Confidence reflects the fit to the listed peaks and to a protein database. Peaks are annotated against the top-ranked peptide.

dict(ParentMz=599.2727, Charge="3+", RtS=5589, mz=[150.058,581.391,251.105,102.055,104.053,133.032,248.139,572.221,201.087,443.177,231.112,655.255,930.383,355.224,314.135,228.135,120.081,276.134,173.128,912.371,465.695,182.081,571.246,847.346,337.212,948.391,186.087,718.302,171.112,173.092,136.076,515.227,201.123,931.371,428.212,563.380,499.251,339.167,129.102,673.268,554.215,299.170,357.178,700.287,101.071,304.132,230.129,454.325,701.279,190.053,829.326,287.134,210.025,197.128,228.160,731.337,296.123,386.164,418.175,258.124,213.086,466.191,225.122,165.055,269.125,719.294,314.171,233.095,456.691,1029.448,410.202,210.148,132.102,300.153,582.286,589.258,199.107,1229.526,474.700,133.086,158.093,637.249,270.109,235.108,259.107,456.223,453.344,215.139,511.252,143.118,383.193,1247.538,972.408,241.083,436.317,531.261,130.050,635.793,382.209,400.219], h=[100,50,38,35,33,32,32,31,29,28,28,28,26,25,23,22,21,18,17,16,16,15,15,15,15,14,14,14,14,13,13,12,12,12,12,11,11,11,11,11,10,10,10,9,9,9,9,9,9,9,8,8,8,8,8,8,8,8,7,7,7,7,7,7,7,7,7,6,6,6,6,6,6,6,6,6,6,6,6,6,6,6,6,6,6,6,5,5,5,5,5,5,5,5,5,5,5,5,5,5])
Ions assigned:
150.058  y1 +M
251.105  y2 +T
276.134  b2 +QF
589.258  b5 +PTD
718.302  b6 +E
847.346  b7 +E
948.391  b8 +T
1247.538  b11 +VAE
233.095  y2-H2O
304.132  y3-H2O
418.175  y4-H2O
531.261  y5-H2O
731.337  y7-H2O
258.124  b2-H2O
259.107  b2-NH3
456.223  b4-H2O
571.246  b5-H2O
700.287  b6-H2O
701.279  b6-NH3
829.326  b7-H2O
930.383  b8-H2O
931.371  b8-NH3
1029.448  b9-H2O
1229.526  b11-H2O
101.071  a1
248.139  a2
269.125  NAT-H2O internal
287.134  NAT internal
296.123  PTD-H2O internal
299.170  INA internal
300.153  VAE internal
314.135  PTD internal
314.171  AEI internal
339.167  EIN-H2O internal
357.178  EIN internal
400.219  INAT internal
428.212  AEIN internal
443.177  PTDE internal
572.221  PTDEE internal
673.268  PTDEET internal
102.055  imm. E
104.053  imm. M
120.081  imm. F
Peptide call: QFPTDEETVAEINATM
Confidence in the match: very strong
Alternatives: none
Molecular formula: C76H118N18O30S | Calculated mass: 1794.7982 Da | Matched intensity: 51% | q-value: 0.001 | Measured neutral mass: 1794.796 Da

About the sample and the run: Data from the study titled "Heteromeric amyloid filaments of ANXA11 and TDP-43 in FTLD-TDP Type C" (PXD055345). The sample was sourced from Homo sapiens. Conditions of this sample: material: prefrontal cortex, sarkosyl-insoluble filament extract; clinical group: FTLD-TDP type C; extract: sarkosyl-insoluble, chymotrypsin digest; fraction: 1. Peptides were generated by digestion with chymotrypsin. MS2 spectra: HCD, acquired on Q Exactive Plus.